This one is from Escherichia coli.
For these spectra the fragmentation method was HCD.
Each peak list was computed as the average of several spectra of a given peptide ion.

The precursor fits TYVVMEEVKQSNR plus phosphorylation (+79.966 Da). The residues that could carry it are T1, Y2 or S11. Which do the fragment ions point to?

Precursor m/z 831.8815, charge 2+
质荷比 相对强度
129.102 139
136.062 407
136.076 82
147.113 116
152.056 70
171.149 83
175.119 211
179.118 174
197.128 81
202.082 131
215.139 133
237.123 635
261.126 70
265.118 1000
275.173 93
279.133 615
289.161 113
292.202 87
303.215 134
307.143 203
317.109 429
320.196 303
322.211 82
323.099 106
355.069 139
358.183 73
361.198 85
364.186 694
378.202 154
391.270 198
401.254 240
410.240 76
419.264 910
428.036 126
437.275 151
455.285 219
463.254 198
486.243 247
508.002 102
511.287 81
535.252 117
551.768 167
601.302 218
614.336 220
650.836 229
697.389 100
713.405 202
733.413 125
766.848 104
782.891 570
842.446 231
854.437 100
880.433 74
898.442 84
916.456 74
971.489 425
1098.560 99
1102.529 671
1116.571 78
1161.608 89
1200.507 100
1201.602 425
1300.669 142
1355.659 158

Ion(s) b2 at 265.118, b3 at 364.186 and b4 at 463.254: match for S11, no match for Y2. The signal assigned to b2 at 265.118, b3 at 364.186 and b4 at 463.254 is compatible with S11 and not with T1. Modified at S11: TYVVMEEVKQS[+79.9663]NR.

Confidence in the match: 99%
Fragment annotation: 136.08 [immonium Y] | 175.12 [y1] | 237.12 [a2] | 265.12 [b2] | 289.16 [y2] | 358.18 [y3-H3PO4] | 364.19 [b3] | 463.25 [b4] | 486.24 [y4-H3PO4] | 551.77 [y9-H3PO4++] | 601.30 [y10-H3PO4++] | 614.34 [y5-H3PO4] | 650.84 [y11-H3PO4++] | 713.41 [y6-H3PO4] | 782.89 [precursor-H3PO4++] | 842.45 [y7-H3PO4] | 971.49 [y8-H3PO4] | 1102.53 [y9-H3PO4] | 1200.51 [y9] | 1201.60 [y10-H3PO4] | 1300.67 [y11-H3PO4]